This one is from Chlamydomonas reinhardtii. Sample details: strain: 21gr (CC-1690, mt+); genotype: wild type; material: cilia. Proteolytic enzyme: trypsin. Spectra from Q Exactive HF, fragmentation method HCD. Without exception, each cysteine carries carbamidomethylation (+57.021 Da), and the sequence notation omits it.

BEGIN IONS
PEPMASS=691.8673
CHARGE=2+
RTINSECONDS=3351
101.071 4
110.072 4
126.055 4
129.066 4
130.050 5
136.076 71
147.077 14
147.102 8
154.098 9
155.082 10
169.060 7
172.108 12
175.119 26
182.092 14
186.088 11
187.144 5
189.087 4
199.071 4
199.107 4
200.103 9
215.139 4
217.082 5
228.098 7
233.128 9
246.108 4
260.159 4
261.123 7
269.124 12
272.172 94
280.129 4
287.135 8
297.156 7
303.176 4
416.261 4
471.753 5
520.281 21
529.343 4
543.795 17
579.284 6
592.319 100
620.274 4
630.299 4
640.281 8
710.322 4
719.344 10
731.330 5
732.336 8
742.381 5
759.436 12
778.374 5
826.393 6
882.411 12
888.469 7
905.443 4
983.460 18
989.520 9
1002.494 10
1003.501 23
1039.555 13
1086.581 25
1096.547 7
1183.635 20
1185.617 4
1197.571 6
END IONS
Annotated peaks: 101.071 (a1+) | 172.108 (a2+) | 175.119 (y1+) | 182.092 (b2-H2O+) | 200.103 (b2+) | 280.129 (b3-NH3+) | 297.156 (b3+) | 303.176 (y2+) | 416.261 (y3+) | 529.343 (y4+) | 543.795 (y9++) | 592.319 (y10++) | 759.436 (y6+) | 888.469 (y7+) | 989.520 (y8+) | 1086.581 (y9+) | 1183.635 (y10+)
Suggested sequence: QAPPTETEILQR 0.99
Modifications: none | Molecular formula: C59H99N17O21 | Calculated mass: 1381.7201 Da | Precursor mass error: -0.1 ppm | Cleavages seen: 9 of 11 | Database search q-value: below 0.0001 | Protein: Cilia- and flagella-associated protein 45 (CFAP45, A8I9E8) | Protein positions: 115-126 | Measured neutral mass: 1381.720 Da